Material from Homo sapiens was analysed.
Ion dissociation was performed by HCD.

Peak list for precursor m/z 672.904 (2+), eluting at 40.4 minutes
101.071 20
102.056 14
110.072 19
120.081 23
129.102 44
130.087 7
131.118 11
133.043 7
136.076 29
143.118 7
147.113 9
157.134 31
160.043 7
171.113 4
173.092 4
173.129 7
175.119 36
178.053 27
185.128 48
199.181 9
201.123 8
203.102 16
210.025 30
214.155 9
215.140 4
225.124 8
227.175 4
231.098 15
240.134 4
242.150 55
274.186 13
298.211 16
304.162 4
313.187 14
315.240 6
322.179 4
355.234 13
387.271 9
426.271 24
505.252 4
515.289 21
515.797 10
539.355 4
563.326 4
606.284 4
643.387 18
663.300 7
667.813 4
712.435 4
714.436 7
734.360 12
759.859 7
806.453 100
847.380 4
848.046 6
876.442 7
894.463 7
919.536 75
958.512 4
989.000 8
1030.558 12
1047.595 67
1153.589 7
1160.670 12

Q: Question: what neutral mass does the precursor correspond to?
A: 1343.793 Da [(m/z − 1.00728) × 2].

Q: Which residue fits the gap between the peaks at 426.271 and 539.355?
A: gap=113.084; residue=leucine or isoleucine (L/I); residue mass=113.084

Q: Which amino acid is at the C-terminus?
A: Arginine, R.

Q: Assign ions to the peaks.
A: y1 at 175.119; y2 at 274.186; y3 at 387.271; y5 at 643.387; y6 at 806.453; y7 at 919.536; y8 at 1047.595; y9 at 1160.670; b2 at 185.128; b3 at 298.211; b4 at 426.271; b5 at 539.355; y8-NH3 at 1030.558; a2 at 157.134; internal IQ-CO at 214.155; internal IQ at 242.150; internal AIQ at 313.187; internal IQI at 355.234; imm. Q at 101.071; imm. Y at 136.076

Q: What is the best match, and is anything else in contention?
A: LAIQIYQQLVR (very high, 99%)

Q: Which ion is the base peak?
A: For m/z 806.453, the assignment is y6: the last 6 residues (YQQLVR), charge 1+.

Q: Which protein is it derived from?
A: Unconventional myosin-Va (MYO5A, Q9Y4I1), residues 1605 to 1615.

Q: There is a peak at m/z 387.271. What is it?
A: m/z 387.271 is labelled y3, which refers to the last 3 residues (LVR), charge 1+.

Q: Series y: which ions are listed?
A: y1, y2, y3, y5, y6, y7, y8 and y9.